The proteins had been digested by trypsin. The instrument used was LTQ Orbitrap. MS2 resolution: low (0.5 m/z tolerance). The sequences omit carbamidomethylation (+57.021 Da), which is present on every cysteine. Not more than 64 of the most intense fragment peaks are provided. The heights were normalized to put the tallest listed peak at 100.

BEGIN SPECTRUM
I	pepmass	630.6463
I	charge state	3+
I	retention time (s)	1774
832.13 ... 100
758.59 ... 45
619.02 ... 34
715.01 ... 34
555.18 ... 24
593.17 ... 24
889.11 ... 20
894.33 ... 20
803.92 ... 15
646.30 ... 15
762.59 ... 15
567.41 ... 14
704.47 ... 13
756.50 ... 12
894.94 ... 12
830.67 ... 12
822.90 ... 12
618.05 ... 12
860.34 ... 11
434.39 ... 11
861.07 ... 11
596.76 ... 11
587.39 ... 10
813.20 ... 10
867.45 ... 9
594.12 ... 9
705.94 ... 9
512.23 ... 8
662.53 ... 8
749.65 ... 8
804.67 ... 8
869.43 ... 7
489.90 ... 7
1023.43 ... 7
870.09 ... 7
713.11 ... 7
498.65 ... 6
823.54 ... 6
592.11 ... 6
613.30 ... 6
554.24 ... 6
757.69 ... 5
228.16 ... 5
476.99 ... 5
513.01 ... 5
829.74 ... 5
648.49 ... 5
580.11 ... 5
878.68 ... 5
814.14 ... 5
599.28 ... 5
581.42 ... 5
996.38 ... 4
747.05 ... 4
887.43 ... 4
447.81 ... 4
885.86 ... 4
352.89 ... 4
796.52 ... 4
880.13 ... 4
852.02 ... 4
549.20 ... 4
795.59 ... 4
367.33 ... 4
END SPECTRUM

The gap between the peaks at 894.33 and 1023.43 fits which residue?
They sit 129.10 apart, and that matches glutamate (E) (residue mass 129.04).

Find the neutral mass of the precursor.
In daltons, 1888.917, from (m/z − 1.00728) × 3.

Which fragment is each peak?
y3 +TIK[+6.0201]: 367.33
y6 +HAE: 704.47
y7 +Y: 867.45
y8 +E: 996.38
y10^2+ +TH: 618.05
y11^2+ +G: 646.30
y12^2+ +H: 715.01
y13^2+ +S: 758.59
y14^2+ +F: 832.13
y14^3+: 555.18
y15^2+ +N: 889.11
y15^3+: 593.17
b2 +LN: 228.16
b5 +FSH: 599.28
b8 +GTH: 894.33
b8^2+: 447.81
b9 +E: 1023.43
b9^2+: 512.23
b11^2+ +YH: 662.53
b13^2+ +AE: 762.59
b14^2+ +T: 813.20
b15^2+ +I: 869.43
y12-18^2+: 705.94
y14-18^2+: 822.90
b14-18^2+: 803.92
b15-18^2+: 860.34
y7^2+ or a4: 434.39
y5 or y9^2+: 567.41

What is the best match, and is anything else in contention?
- LNFSHGTHEYHAETIK[+6.0201] (confidence 99%)

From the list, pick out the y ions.
y3, y6, y7, y8, y10, y11, y12, y13, y14 and y15.